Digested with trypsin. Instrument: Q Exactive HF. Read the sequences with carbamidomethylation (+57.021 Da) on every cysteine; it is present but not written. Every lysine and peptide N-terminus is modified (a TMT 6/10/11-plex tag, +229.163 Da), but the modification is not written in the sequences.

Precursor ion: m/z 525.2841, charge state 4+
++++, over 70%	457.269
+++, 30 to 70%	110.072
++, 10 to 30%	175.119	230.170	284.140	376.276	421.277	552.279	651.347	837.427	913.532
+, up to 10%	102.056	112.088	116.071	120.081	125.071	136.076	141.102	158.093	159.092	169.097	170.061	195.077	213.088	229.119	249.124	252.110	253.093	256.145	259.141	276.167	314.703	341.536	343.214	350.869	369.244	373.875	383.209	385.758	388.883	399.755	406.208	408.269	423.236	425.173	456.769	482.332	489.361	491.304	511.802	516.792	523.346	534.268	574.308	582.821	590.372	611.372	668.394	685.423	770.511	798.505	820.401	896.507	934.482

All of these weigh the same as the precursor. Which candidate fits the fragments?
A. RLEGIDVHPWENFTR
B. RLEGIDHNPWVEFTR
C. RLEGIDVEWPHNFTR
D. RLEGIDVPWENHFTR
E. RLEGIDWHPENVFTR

RLEGIDHNPWVEFTR, labeled B. The b and y ions that match come to 10 for A, 17 for B, 10 for C, 10 for D and 10 for E.

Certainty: 0.99
Identified fragments: y1+ (175.119); y2+ (276.167); y3+ (423.236); y4+ (552.279); y5+ (651.347); y6+ (837.427); y7+ (934.482); b3++ (314.703); b4+ (685.423); b4++ (343.214); b5+ (798.505); b5++ (399.755); b6+ (913.532); b6++ (457.269); b7+++ (350.869); b8++ (582.821); b8+++ (388.883); y1-NH3+ (158.093); y2-NH3+ (259.141); y3-NH3+ (406.208); y4-H2O+ (534.268); y6-NH3+ (820.401); b2-NH3+ (482.332); b3-NH3+ (611.372); b4-NH3+ (668.394); b6-NH3+ (896.507); b7-H2O++ (516.792); b8-NH3++ (574.308); a5+ (770.511); internal-ID (229.119); internal-FT (249.124); internal-HN (252.110); internal-DH (253.093); internal-PW-CO (256.145); internal-PW (284.140); internal-PWV (383.209); immonium E (102.056); immonium H (110.072); immonium R-NH3 (112.088); immonium F (120.081); immonium W (159.092); intact tag (230.170)